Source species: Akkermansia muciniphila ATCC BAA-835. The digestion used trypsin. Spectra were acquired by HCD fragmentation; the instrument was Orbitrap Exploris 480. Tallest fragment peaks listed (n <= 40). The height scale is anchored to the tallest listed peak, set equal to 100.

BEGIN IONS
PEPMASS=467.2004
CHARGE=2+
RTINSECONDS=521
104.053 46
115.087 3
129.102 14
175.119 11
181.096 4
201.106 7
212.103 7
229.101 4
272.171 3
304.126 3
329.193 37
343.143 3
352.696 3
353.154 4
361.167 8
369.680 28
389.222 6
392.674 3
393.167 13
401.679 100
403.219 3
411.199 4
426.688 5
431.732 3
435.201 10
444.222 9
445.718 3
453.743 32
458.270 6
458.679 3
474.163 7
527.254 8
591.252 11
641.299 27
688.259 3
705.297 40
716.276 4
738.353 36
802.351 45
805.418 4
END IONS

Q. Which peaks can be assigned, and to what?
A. {"y1 +R": 175.119, "y2 +P": 272.171, "y3 +G": 329.193, "y4 +D": 444.222, "y5 +M[+15.9949]": 591.252, "y6 +N": 705.297, "y6^2": 353.154, "y7 +P": 802.351, "y7^2": 401.679, "b2 +MP": 229.101, "b3 +N": 343.143, "y5-CH4SO": 527.254, "y6-CH4SO": 641.299, "y7-CH4SO": 738.353, "y7-CH4SO^2": 369.680, "y7-H2O^2": 392.674, "y7-NH3^2": 393.167, "a2": 201.106, "prec-CH4SO^2": 435.201, "internal PN": 212.103, "internal PNM[+15.9949]D": 474.163, "imm. M": 104.053}

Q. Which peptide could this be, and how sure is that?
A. MPNM[+15.9949]DGPR
Certainty: very high, 99%
Next best: -

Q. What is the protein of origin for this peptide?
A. EF-hand domain-containing protein (CXU09_02070, A0AAP8NN87), residues 253 to 260; it is shared, with other genes numbering 1.

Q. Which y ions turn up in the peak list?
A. y1, y2, y3, y4, y5, y6 and y7.

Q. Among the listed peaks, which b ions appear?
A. b2 and b3.